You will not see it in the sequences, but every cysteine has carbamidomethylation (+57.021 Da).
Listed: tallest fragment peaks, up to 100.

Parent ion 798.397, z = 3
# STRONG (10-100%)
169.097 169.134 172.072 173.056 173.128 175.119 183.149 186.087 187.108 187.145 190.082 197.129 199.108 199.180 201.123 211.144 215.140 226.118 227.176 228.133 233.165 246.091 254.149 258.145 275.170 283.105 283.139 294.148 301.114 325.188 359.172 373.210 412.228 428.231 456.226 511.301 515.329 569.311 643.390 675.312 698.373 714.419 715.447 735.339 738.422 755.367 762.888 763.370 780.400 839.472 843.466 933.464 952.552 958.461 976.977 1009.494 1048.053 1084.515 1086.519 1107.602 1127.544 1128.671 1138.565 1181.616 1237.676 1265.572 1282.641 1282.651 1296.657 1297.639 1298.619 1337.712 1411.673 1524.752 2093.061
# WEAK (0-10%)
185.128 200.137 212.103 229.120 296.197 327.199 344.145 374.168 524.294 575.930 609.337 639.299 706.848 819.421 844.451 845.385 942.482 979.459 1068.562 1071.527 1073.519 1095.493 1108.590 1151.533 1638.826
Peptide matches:
* DGQPLNMILDDGGDLTNLVHQK, probability 0.99
Mods: none
Chemical formula: C101H165N29O36S
Backbone bonds with an ion: 13 of 21
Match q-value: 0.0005
Protein match: adenosylhomocysteinase (ahcy, Q803T5)
Position in protein: 122-143
Peak labels:
275.170 y2
412.228 y3
511.301 y4
738.422 y6
839.472 y7
952.552 y8
1181.616 y11
1296.657 y12
1411.673 y13
1524.752 y14
762.888 y14^2+
819.421 y15^2+
2093.061 y19
173.056 b2
301.114 b3
258.145 y2-NH3
933.464 y17-NH3^2+
283.105 b3-H2O
283.139 internal GQP
325.188 internal PLN
327.199 internal NLV
344.145 internal LDD
359.172 internal LNM
456.226 internal PLNM
569.311 internal PLNMI

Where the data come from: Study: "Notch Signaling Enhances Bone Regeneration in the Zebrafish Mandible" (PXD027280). Derived from Danio rerio. The study asks how Notch signaling affects bone regeneration after mandibular injury in zebrafish, using pharmacological Notch inhibition and conditional transgenic Notch stimulation. Proteomics of the regenerating mandible tissue was used to examine how Notch shapes the metabolic landscape of the callus. Recorded for this sample: material: regenerating mandible tissue. The peptides result from digestion with trypsin. Instrument of acquisition: Q Exactive HF. These are deconvoluted peaks, so an ion of higher charge, the precursor included, can appear at its 1+ m/z.